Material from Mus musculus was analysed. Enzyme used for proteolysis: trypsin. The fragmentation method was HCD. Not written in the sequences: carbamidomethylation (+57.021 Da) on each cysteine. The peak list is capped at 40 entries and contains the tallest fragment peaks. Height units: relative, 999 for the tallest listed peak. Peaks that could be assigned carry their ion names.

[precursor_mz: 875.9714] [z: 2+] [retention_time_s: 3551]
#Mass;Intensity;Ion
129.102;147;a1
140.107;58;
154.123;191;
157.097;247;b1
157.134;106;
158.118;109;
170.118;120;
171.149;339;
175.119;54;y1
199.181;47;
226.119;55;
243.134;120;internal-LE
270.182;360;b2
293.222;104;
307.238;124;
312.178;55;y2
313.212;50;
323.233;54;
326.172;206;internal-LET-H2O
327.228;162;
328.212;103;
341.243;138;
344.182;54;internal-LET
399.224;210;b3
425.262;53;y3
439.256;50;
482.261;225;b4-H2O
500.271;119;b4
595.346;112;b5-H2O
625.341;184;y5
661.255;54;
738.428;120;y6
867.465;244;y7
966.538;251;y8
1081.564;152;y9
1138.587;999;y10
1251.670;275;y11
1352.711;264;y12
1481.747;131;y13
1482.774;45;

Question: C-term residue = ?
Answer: Arginine (R).

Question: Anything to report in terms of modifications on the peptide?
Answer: Yes. Reportable: carbamylation on the N-terminus.

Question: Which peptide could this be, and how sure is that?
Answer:
- (carb)-LLETLGDVEIAELHR - fairly high